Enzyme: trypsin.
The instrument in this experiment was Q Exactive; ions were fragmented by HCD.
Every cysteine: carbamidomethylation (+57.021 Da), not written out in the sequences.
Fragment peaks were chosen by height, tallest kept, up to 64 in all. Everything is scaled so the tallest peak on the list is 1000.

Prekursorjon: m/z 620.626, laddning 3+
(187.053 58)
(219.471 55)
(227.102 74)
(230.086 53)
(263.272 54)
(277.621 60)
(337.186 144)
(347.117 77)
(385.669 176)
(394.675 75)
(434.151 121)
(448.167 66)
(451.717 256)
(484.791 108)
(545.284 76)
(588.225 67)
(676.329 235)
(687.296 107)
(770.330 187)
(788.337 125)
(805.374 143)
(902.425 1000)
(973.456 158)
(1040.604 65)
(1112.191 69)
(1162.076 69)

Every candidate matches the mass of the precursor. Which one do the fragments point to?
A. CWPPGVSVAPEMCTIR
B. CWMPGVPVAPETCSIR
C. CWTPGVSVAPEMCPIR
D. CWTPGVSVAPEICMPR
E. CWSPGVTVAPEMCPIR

(E)

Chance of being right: 99%
Peak labels:
902.425 → y7
451.717 → y7++
676.329 → y5
770.330 → b7-H2O
973.456 → y8
805.374 → y6
788.337 → b7
434.151 → b3
687.296 → b6
347.117 → b2
545.284 → y4
394.675 → y6-NH3++
227.102 → int(PE)
588.225 → b5